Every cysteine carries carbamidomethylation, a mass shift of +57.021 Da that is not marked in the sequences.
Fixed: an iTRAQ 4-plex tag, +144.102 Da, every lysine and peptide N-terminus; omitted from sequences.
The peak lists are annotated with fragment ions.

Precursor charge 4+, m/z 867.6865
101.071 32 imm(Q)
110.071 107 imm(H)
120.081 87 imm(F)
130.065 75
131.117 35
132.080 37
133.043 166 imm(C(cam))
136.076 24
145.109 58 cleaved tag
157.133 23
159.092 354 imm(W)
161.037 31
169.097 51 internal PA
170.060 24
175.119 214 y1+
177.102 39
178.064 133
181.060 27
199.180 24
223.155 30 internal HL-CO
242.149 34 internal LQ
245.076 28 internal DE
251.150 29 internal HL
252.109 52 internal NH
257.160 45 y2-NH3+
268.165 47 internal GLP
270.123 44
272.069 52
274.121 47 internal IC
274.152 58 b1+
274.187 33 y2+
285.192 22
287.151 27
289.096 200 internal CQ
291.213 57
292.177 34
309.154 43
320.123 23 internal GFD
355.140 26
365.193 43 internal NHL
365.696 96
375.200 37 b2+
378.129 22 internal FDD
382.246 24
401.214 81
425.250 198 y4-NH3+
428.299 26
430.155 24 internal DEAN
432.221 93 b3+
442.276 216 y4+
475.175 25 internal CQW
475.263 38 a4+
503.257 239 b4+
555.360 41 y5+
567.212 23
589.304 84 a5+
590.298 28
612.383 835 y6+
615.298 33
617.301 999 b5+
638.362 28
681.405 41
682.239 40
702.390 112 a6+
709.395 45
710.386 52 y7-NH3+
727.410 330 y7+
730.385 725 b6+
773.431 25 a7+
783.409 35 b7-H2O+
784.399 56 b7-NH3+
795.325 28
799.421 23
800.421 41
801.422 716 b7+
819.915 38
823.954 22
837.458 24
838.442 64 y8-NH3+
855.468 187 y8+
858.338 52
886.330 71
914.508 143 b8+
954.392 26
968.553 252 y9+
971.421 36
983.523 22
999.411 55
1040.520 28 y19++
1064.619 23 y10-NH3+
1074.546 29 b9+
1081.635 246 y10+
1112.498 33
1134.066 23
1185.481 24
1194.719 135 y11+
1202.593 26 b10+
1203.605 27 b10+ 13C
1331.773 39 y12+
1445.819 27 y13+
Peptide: ETGANLAICQWGFDDEANHLLLQN[+0.9840]GLPAVR
Confidence in the match: secure
Modified residues: deamidation on N24
Theoretical neutral mass: 3466.7061 Da
Matched intensity: 82%
Backbone bonds with an ion: 23 of 29
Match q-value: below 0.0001
Protein match: T-complex protein 1 subunit epsilon (Cct5, P80316)
Protein's organism: Mus musculus

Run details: The sample was prepared from Mus musculus. The peptides result from digestion with trypsin. MS instrument: Q Exactive.